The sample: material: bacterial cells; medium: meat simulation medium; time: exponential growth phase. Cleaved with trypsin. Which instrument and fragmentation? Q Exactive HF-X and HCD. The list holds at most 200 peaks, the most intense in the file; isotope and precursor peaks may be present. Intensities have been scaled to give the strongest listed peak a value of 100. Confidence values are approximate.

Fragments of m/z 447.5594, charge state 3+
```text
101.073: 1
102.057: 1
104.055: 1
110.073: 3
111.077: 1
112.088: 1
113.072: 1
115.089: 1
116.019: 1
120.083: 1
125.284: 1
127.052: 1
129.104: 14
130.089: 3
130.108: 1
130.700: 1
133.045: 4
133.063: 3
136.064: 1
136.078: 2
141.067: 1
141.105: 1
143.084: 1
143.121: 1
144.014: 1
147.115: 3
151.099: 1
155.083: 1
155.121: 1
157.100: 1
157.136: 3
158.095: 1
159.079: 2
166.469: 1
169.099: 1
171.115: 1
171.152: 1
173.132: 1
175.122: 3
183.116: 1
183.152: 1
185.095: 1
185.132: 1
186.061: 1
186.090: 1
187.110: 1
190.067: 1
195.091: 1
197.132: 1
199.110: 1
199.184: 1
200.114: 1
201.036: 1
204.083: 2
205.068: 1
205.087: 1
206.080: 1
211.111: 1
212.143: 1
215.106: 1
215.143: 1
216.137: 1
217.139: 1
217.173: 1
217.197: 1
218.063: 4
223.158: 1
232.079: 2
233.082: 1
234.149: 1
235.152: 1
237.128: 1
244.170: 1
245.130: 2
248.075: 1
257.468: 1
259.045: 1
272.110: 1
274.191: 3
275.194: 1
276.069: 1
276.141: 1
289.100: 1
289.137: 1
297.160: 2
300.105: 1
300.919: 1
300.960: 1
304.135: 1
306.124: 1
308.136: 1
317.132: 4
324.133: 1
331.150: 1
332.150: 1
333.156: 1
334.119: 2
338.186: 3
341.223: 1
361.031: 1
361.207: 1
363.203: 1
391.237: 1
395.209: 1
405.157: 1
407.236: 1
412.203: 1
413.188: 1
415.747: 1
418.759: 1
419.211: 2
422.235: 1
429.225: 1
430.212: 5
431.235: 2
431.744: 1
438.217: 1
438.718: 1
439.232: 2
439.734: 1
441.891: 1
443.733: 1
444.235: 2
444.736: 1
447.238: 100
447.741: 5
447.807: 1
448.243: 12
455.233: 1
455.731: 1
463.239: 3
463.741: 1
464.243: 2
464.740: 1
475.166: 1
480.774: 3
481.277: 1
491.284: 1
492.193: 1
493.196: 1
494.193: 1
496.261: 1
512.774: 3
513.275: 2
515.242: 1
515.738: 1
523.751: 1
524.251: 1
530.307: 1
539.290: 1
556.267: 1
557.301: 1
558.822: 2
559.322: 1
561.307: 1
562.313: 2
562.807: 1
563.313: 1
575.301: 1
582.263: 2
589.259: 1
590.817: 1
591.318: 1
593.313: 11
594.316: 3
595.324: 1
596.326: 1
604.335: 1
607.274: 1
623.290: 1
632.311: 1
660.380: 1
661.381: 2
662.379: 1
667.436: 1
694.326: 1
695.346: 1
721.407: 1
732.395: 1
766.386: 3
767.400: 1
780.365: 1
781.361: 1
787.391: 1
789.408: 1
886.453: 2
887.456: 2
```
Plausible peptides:
* C(+57.02)GVVGM(+15.99)KPTYGR, 99%
Elemental formula: C56H93N17O17S2 | Theoretical neutral mass: 1339.6377 Da | Explained intensity: 19% | Bonds covered: 9 of 11 | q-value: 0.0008 | Species: Brochothrix thermosphacta | Neutral mass: 1339.656 Da | Order taken from the database: G5-M6, Y10-G11
Annotated peaks:
593.313 y5
317.132 b3
218.063 b2
133.045 a1
175.122 y1
512.774 y9++
480.774 y9-CH4SO++
463.239 y8++
594.316 y5 13C
136.078 immonium Y
562.313 y10++
297.160 y5++
513.275 y9++ 13C
558.822 y11-CH4SO++
481.277 y9-CH4SO++ 13C
559.322 y11-CH4SO++ 13C
289.137 a3
463.741 y8++ 13C
361.207 y6++
395.209 y3
721.407 y6
590.817 y11++
104.055 immonium M
496.261 y4
190.067 a2
304.135 internal-VGM(+15.99)
530.307 y10-CH4SO++
595.324 y5 13C2
158.095 y1-NH3
591.318 y11++ 13C
556.267 b6-CH4SO
441.891 precursor-NH3+++
575.301 y5-H2O
112.088 immonium R-NH3